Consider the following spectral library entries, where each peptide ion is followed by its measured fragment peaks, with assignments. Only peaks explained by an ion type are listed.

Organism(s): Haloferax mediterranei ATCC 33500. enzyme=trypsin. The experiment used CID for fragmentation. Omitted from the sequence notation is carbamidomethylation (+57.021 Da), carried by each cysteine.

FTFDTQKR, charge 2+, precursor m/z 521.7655
(120.081,100%) = F immonium
(158.095,23%) = y1-NH3
(175.121,17%) = y1
(221.126,52%) = a2
(231.113,17%) = b2-H2O
(249.120,26%) = b2
(303.214,14%) = y2
(511.219,15%) = b4
(512.755,25%) = precursor-H2O^2
(513.264,13%) = precursor-NH3^2
(647.340,13%) = y5
(776.410,12%) = y6-H2O
(794.415,50%) = y6
(895.457,21%) = y7
Reliability: confident

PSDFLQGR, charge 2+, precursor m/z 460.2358
(70.064,100%) = P immonium
(101.072,6%) = Q immonium
(157.100,15%) = a2
(185.092,28%) = b2
(232.143,11%) = y2
(282.107,7%) = b3-H2O
(300.118,8%) = b3
(451.235,11%) = precursor-H2O^2
(473.281,13%) = y4
(603.329,8%) = y5-NH3
(620.344,8%) = y5
(735.376,24%) = y6
(822.411,20%) = y7
Reliability: confident

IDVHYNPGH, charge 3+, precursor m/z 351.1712
(72.081,7%) = V immonium
(86.096,100%) = L/I immonium
(110.070,15%) = H immonium
(156.074,12%) = y1
(310.152,6%) = y3
(345.160,4%) = precursor-H2O^3
(362.665,17%) = y6^2
(412.197,7%) = y7^2
(469.708,13%) = y8^2
Reliability: confident

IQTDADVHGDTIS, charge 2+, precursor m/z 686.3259
(86.096,100%) = L/I immonium
(225.124,22%) = b2-NH3
(242.151,48%) = b2
(343.199,7%) = b3
(458.221,10%) = b4
(629.285,15%) = y6
(633.802,12%) = b12^2
(677.812,8%) = precursor-NH3^2
(880.410,13%) = b8
(914.412,8%) = y9
(1130.498,39%) = y11
(1135.509,8%) = b11-H2O
Reliability: confident